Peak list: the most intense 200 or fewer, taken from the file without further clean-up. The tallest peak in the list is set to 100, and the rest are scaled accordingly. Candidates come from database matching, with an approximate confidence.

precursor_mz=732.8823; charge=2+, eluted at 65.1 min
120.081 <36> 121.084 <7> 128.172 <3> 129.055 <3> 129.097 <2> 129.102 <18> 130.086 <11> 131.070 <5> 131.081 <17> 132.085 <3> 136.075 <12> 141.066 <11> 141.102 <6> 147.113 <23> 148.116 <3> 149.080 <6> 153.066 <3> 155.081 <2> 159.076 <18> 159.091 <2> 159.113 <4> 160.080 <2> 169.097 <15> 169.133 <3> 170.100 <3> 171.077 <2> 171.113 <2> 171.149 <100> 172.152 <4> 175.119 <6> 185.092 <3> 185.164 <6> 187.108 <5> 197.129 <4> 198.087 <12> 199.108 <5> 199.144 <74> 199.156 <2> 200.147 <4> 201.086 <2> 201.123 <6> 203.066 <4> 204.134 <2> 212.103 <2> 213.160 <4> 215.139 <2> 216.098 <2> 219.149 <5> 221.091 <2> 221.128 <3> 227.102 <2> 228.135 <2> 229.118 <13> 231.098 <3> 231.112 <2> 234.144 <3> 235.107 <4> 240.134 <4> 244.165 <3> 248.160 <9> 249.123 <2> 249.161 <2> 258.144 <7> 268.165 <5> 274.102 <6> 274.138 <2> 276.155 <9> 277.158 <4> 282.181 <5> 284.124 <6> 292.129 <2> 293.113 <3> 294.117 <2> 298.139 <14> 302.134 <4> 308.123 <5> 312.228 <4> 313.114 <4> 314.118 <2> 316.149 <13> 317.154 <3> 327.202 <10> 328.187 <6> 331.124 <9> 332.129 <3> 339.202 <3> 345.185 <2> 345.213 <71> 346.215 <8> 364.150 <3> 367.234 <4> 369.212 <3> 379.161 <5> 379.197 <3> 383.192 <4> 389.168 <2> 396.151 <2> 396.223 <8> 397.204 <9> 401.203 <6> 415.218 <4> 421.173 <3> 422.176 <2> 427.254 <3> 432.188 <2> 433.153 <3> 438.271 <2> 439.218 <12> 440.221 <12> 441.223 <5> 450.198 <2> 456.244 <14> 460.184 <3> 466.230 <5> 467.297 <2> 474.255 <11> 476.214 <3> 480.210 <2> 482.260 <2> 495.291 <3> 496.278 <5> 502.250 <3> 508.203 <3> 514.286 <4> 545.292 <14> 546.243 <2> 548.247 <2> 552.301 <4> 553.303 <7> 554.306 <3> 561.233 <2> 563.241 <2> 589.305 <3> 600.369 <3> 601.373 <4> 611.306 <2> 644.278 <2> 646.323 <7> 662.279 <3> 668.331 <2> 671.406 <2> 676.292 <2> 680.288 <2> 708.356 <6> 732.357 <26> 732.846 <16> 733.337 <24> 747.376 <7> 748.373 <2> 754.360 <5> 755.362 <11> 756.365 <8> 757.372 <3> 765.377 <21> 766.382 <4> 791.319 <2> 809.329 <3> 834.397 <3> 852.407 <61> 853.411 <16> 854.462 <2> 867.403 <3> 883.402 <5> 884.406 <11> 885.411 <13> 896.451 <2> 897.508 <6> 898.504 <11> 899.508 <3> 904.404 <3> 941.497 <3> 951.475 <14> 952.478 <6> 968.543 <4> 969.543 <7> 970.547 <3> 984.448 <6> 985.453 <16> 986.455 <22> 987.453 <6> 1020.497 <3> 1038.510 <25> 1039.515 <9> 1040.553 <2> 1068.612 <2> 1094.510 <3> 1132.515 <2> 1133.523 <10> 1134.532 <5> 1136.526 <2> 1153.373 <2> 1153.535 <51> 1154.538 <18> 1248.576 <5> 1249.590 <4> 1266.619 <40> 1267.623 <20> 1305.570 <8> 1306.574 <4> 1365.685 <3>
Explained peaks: y(1)-H2O = 129.10; y(1)-NH3 = 130.09; imm. Y = 136.08; y(1) = 147.11; y(1) iso1 = 148.12; int SV-CO = 159.11; int SV-H2O = 169.10; int SV-H2O iso1 = 170.10; int PT-CO = 171.11; a(2) = 171.15; a(2) iso1 = 172.15; int VI-CO = 185.16; int SV = 187.11; int PT = 199.11; b(2) = 199.14; b(2) iso1 = 200.15; int AE = 201.09; int ID-CO = 201.12; int DS = 203.07; int VI = 213.16; int GY = 221.09; int EP = 227.10; int ID = 229.12; int YA = 235.11; y(2) = 248.16; int SVS = 274.14; int DSV-H2O = 284.12; int GYA = 292.13; int AEP = 298.14; int DSV = 302.13; int SGY = 308.12; b(3) = 312.23; int IDS = 316.15; int IDS iso1 = 317.15; y(3)-H2O = 327.20; y(3)-NH3 = 328.19; y(3) = 345.21; y(3) iso1 = 346.22; int YAE = 364.15; int SGYA = 379.16; y(7) 2+ = 383.19; int DSVS = 389.17; int VIDS = 415.22; int GYAE = 421.17; b(4) = 427.25; y(4)-H2O = 456.24; y(4) = 474.26; b(5)-H2O = 496.28; b(5) = 514.29; y(5) = 545.29; y(6) = 708.36; y(7) = 765.38; y(7) iso1 = 766.38; y(8)-H2O = 834.40; y(8) = 852.41; y(8) iso1 = 853.41; y(9) = 951.48; y(9) iso1 = 952.48; y(10)-H2O = 1020.50; y(10) = 1038.51; y(10) iso1 = 1039.52; y(11) = 1153.54; y(11) iso1 = 1154.54; y(12) = 1266.62; y(12) iso1 = 1267.62; y(13) = 1365.69
Suggested sequence: VVIDSVSGYAEPTK
Estimated confidence: high
Modified residues: none; Molecular formula: C65H105N15O23; Monoisotopic mass: 1463.7508 Da; Cleavages seen: 13 of 13; Protein: ABC transporter domain-containing protein (AXG93_4022s1190, A0A176VZB6); Protein positions: 95-108; Protein's organism: Marchantia polymorpha; Observed mass: 1463.750 Da

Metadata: The sample derives from Marchantia polymorpha. Cleavage enzyme: trypsin. These are HCD spectra acquired on Orbitrap Exploris 480.